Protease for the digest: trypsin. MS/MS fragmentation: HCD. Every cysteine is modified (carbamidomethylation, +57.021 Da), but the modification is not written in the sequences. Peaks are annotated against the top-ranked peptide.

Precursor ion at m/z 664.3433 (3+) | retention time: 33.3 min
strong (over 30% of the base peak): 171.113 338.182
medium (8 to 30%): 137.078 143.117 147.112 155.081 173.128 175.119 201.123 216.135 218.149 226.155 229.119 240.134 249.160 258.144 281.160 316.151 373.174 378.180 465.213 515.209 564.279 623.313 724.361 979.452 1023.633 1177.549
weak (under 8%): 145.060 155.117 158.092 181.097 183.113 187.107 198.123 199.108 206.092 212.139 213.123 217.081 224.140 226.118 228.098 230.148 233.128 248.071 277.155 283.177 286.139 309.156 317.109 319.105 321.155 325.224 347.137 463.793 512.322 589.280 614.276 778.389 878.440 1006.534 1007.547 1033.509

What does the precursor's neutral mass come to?
In daltons, 1990.008, from (m/z − 1.00728) × 3.

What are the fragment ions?
ion	m/z
a_2	143.12
y_1	147.11
b_2	171.11
y_2-NH3	201.12
y_2	218.15
a_3	230.15
b_3-H2O	240.13
b_3	258.14
PTS internal	286.14
SLD internal	316.15
SND internal	317.11
SCA internal	319.11
VSC internal	347.14
GSLD internal	373.17
y_3	378.18
y_4	465.21
PTSND internal	515.21
y_5	564.28
y_11++	589.28
PTSNDV internal	614.28
y_9	979.45
y_11	1177.55

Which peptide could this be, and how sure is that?
LGSLDLSKPTSNDVVSCAK
Confidence: 0.99

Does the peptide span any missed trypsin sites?
Missed cleavages: none.